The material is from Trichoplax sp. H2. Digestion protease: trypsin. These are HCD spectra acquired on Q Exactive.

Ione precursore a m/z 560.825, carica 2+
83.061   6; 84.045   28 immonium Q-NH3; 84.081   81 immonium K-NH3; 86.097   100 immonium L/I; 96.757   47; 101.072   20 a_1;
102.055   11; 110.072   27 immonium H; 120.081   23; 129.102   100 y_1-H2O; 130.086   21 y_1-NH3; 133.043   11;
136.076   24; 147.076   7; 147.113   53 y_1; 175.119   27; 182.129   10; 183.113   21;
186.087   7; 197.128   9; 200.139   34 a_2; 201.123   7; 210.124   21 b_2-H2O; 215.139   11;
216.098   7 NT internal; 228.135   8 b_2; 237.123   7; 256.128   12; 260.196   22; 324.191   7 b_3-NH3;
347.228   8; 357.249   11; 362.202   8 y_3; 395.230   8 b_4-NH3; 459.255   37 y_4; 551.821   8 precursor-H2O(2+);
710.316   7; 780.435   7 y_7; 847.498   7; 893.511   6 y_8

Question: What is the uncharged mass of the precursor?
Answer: With 1.00728 as the proton mass, (m/z − 1.00728) × 2 = 1119.635 Da.

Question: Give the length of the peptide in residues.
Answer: 10 amino acid residues.

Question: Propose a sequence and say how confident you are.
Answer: QVIALHPNTK
Confidence in the match: high, 99%

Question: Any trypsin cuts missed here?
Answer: No missed sites.

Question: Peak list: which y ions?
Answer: y1, y3, y4, y7 and y8.

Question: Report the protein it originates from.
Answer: beta-N-acetylhexosaminidase (TRIADDRAFT_2382, B3RUQ5, Trichoplax adhaerens), residues 130 to 139.

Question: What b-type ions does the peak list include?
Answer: b2.